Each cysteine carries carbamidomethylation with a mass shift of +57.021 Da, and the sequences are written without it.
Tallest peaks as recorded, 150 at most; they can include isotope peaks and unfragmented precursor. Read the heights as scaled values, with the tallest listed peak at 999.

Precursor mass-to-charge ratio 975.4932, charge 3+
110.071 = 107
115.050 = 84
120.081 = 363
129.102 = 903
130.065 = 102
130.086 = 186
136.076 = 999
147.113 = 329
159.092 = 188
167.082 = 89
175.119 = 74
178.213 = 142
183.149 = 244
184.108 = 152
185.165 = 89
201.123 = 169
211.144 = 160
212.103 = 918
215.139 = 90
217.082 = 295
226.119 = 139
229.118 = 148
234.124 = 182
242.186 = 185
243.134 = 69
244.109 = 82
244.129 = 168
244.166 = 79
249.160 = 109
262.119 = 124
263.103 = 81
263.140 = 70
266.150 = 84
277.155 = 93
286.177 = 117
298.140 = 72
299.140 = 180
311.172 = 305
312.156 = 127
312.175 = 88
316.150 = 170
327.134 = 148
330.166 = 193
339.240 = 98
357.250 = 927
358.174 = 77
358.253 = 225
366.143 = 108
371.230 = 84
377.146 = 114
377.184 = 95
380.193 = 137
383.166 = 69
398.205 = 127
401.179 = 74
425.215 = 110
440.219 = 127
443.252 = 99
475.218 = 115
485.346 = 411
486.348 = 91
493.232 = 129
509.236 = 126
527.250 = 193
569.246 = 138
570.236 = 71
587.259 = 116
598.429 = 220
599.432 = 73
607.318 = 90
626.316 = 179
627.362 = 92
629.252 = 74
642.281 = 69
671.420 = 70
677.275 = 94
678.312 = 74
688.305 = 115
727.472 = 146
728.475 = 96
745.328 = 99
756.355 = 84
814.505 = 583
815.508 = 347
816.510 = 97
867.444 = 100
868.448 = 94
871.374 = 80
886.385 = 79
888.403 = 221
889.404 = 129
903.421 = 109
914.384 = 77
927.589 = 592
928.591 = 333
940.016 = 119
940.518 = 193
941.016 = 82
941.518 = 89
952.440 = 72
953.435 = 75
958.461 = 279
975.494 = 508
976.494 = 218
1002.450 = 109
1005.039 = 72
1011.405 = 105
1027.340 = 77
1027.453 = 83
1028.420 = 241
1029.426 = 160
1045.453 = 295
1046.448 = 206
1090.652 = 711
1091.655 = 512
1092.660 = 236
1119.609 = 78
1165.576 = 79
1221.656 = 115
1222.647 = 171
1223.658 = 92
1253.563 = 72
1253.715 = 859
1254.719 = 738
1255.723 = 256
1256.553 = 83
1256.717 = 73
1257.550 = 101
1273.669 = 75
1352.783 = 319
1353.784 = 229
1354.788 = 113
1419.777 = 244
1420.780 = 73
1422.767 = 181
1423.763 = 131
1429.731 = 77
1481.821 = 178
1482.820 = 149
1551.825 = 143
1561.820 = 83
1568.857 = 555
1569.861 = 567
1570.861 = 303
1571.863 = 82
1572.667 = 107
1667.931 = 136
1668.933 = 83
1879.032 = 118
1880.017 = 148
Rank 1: [+42.0106]-N[+0.9840]DKWTGWNPNVSEVYYLSELKPIK at M+1
Estimated confidence: fairly high, 90%
Mods: acetylation on the N-terminus and deamidation on N1 | Chemical formula: C136H199N31O41 | Intensity explained: 70% | Cleavages seen: 14 of 23 | Stretches of unproven order: N1-N8, P9-N10, P22-I23
Assignments:
129.102 → y1-H2O
130.086 → y1-NH3
136.076 → immonium Y
147.113 → y1
159.092 → immonium W
183.149 → int(PI-CO)
184.108 → int(NP-CO)
201.123 → int(LS)
211.144 → int(PI)
212.103 → int(NP)
215.139 → int(EL-CO)
217.082 → int(SE)
229.118 → int(EV)
242.186 → y2-H2O
243.134 → int(EL)
244.109 → int(GW)
244.129 → int(DK)
249.160 → int(YL-CO)
263.140 → int(VY)
277.155 → int(YL)
298.140 → int(VSE-H2O)
299.140 → int(YY-CO)
311.172 → int(PNV)
312.156 → int(LSE-H2O)
312.175 → int(PNV) 13C
316.150 → int(VSE)
327.134 → int(YY)
330.166 → int(LSE)
339.240 → y3-H2O
357.250 → y3
358.253 → y3 13C
371.230 → int(ELK)
398.205 → int(PNVS)
425.215 → int(NPNV)
440.219 → int(YYL)
443.252 → int(LSEL)
485.346 → y4
486.348 → y4 13C
493.232 → int(YLSE)
527.250 → int(YYLS)
598.429 → y5
599.432 → y5 13C
626.316 → int(PNVSEV)
627.362 → y10++
678.312 → b11++
727.472 → y6
728.475 → y6 13C
814.505 → y7
815.508 → y7 13C
816.510 → y7 13C2
927.589 → y8
928.591 → y8 13C
940.016 → y16++
940.518 → y16++ 13C
941.016 → y16++ 13C2
941.518 → y16++ 13C3
1028.420 → b8-NH3
1029.426 → b8-NH3 13C
1090.652 → y9
1091.655 → y9 13C
1092.660 → y9 13C2
1253.715 → y10
1254.719 → y10 13C
1255.723 → y10 13C2
1256.717 → y10 13C3
1352.783 → y11
1353.784 → y11 13C
1354.788 → y11 13C2
1481.821 → y12
1482.820 → y12 13C
1551.825 → y13-NH3
1568.857 → y13
1569.861 → y13 13C
1570.861 → y13 13C2
1571.863 → y13 13C3
1667.931 → y14
1668.933 → y14 13C
1879.032 → y16
1880.017 → y16 13C

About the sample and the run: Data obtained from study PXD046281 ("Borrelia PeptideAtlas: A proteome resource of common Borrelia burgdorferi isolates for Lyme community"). The sample was prepared from Borreliella burgdorferi. Sample details: run type: fraction series; strain: B31-5A4; extract: total proteome, high pH reversed-phase fractionation; fraction: fraction 10.